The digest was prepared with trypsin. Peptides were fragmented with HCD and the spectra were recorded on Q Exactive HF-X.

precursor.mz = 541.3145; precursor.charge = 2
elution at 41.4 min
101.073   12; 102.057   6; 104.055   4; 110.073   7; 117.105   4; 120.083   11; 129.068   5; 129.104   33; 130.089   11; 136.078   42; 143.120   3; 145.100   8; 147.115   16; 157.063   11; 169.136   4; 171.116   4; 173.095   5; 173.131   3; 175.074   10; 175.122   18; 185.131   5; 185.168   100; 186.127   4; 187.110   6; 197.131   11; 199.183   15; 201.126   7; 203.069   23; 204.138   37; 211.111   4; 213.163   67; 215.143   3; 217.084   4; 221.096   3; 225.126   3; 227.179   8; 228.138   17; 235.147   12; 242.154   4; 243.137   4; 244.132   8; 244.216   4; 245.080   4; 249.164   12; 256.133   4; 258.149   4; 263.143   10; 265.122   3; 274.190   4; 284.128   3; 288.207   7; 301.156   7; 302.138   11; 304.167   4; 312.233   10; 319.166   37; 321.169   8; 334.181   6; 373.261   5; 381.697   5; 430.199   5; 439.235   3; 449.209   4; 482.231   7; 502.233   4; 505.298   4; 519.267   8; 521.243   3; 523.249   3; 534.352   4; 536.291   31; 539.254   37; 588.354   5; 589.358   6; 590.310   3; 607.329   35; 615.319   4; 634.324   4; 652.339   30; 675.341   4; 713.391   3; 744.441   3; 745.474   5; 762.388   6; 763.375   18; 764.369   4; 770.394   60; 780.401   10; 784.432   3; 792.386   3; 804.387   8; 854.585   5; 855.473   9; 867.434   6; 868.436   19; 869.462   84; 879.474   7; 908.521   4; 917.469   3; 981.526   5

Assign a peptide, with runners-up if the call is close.
VIVYAPTYR (99%)

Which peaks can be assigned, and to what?
imm. Y = 136.078, y(1) = 175.122, a(2) = 185.168, b(2) = 213.163, y(5)^2+ = 304.167, b(3) = 312.233, int. VYA = 334.181, y(3) = 439.235, y(4)-17 = 519.267, y(4) = 536.291, y(5) = 607.329, b(7) = 744.441, y(6) = 770.394, y(7) = 869.462

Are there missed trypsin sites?
There are none.

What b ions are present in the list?
b2, b3 and b7.

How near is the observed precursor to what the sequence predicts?
With a calculated m/z of 541.3057, the error comes to +16.3 ppm.

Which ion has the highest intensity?
The peak at m/z 185.168 is a(2): the first 2 residues (VI), charge 1+, minus CO.